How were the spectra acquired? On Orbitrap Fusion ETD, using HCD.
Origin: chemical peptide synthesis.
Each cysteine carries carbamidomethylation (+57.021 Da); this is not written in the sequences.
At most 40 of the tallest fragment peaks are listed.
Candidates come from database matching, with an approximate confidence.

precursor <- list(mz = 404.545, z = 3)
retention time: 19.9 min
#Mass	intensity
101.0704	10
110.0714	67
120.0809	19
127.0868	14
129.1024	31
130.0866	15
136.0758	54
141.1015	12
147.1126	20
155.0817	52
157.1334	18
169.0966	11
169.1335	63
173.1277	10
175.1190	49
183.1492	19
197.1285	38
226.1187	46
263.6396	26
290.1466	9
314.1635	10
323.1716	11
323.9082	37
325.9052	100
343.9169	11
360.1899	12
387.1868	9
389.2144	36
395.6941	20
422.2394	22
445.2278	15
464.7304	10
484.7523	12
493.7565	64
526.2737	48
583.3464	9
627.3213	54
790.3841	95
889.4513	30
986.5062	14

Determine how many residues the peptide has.
11 residues long.

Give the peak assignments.
175.1190 [y1 +R]; 290.1466 [y2 +D]; 389.2144 [y3 +V]; 526.2737 [y4 +H]; 263.6396 [y4^2]; 627.3213 [y5 +T]; 314.1635 [y5^2]; 790.3841 [y6 +Y]; 395.6941 [y6^2]; 889.4513 [y7 +V]; 445.2278 [y7^2]; 986.5062 [y8 +P]; 493.7565 [y8^2]; 155.0817 [b2 +PG]; 226.1187 [b3 +A]; 323.1716 [b4 +P]; 422.2394 [b5 +V]; 387.1868 [y6-NH3^2]; 484.7523 [y8-H2O^2]; 127.0868 [a2]; 141.1015 [int AP-CO]; 169.0966 [int AP]; 169.1335 [int PV-CO]; 197.1285 [int PV]; 360.1899 [int PVY]; 110.0714 [immonium H]; 136.0758 [immonium Y]

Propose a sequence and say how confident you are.
PGAPVYTHVDR
Chance of being right: 99%
Alternative assignments: none close

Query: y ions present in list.
y1, y2, y3, y4, y5, y6, y7 and y8.

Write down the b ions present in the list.
b2, b3, b4 and b5.